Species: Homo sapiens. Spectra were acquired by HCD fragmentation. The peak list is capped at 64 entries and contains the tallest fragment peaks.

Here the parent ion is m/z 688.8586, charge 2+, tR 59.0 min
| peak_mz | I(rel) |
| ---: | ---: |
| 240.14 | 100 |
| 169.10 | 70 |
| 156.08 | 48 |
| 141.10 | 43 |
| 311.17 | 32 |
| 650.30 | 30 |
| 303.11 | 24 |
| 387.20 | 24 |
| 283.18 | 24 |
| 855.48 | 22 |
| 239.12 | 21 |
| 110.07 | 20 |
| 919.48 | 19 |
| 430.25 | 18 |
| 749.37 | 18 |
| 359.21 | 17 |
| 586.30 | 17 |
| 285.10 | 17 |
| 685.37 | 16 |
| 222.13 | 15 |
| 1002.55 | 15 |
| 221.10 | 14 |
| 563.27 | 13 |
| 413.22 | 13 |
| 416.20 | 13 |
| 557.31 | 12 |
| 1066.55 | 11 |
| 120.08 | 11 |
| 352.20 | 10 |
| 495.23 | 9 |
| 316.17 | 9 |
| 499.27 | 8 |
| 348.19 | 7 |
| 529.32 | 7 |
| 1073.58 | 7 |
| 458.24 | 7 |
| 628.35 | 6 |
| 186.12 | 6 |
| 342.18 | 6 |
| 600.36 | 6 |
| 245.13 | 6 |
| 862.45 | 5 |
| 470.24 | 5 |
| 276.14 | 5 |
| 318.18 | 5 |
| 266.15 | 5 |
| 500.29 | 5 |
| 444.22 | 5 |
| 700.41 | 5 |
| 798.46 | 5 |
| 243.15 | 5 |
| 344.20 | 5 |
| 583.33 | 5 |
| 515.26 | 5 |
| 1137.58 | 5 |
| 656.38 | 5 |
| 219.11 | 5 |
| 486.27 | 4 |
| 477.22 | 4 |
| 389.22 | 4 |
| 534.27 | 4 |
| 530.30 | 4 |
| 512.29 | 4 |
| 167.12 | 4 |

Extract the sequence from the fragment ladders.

The precursor ion (m/z 688.8586, charge 2+) has a neutral mass of 1375.703 Da.

y ladder, starting at 19.018 for water plus a proton, read from the C-terminus:
y1 156.08: +137.06 = H
y2 303.11: +147.03 = M(+15.99)
y3 416.20: +113.09 = L/I
y4 563.27: +147.07 = F
y5 650.30: +87.03 = S
y6 749.37: +99.07 = V
y7 862.45: +113.08 = L/I
y8 919.48: +57.03 = G
y9 1066.55: +147.07 = F
y10 1137.58: +71.03 = A
Step from the final y ion to the whole peptide (MH+): 239.13 = a gap, left open

The b series is read from the N-terminus and starts from a proton (1.007):
b2 169.10: +168.09 = a gap, perhaps A + P
b3 240.14: +71.04 = A
b4 311.17: +71.03 = A
b5 458.24: +147.07 = F
b6 515.26: +57.02 = G
b7 628.35: +113.09 = L/I

These singly charged ions give only part of the sequence: <168.09>AAFGLVSFLM(+15.99)H. L stands for leucine or isoleucine, which have the same mass.

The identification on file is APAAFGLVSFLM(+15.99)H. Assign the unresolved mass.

Gap 168.09 -> AP (168.090)
The peptide's calculated mass is 1375.696 Da.

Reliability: 0.99
Assigned peaks: 156.08: y1 +H, 303.11: y2 +M(+15.99), 416.20: y3 +L, 563.27: y4 +F, 650.30: y5 +S, 749.37: y6 +V, 862.45: y7 +L, 919.48: y8 +G, 1066.55: y9 +F, 1137.58: y10 +A, 169.10: b2 +AP, 240.14: b3 +A, 311.17: b4 +A, 458.24: b5 +F, 515.26: b6 +G, 628.35: b7 +L, 239.12: y2-CH4SO, 285.10: y2-H2O, 352.20: y3-CH4SO, 499.27: y4-CH4SO, 586.30: y5-CH4SO, 685.37: y6-CH4SO, 798.46: y7-CH4SO, 855.48: y8-CH4SO, 1002.55: y9-CH4SO, 1073.58: y10-CH4SO, 222.13: b3-H2O, 141.10: a2, 283.18: a4, 430.25: a5, 600.36: a7, 219.11: int AF, 276.14: int AFG, 318.18: int FGL, 348.19: int SFL, 387.20: int PAAF, 389.22: int AFGL, 444.22: int PAAFG, 495.23: int SFLM(+15.99), 557.31: int PAAFGL, 110.07: Imm-H, 120.08: Imm-F